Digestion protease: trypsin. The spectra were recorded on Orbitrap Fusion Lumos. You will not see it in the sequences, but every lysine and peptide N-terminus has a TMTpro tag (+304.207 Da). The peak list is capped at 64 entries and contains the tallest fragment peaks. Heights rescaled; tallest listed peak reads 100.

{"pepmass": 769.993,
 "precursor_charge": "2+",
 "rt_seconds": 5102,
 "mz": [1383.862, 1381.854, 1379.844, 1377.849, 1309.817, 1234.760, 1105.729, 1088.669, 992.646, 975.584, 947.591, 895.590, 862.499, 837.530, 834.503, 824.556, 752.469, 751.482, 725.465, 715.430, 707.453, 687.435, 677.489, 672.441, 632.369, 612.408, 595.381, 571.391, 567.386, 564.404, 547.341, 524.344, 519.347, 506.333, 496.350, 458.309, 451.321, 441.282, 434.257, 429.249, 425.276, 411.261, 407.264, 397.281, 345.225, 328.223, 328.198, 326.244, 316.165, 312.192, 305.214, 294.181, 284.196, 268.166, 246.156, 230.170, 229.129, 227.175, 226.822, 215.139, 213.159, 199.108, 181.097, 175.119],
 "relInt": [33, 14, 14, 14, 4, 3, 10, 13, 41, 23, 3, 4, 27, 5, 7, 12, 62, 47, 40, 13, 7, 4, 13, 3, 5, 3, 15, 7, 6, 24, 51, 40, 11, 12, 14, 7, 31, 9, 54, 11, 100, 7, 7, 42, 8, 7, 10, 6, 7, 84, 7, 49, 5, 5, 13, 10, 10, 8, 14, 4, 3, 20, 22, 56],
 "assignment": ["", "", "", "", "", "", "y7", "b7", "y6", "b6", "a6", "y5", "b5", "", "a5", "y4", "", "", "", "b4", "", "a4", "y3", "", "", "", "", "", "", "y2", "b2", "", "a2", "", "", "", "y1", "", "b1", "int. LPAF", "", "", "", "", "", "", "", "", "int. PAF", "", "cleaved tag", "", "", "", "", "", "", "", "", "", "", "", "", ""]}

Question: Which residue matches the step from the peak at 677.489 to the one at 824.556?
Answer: For a gap of 147.067, the match is phenylalanine (F), with residue mass 147.068.

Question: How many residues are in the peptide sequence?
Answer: Its length is 8 residues.

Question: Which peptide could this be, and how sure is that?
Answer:
#1 ELPAFIIK - 99%

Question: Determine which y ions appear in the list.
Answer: y1, y2, y3, y4, y5, y6 and y7.

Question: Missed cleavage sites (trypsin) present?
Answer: No missed cleavages.

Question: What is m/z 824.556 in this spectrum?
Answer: The ion at m/z 824.556 is y4, corresponding to the last 4 residues (FIIK), charge 1+.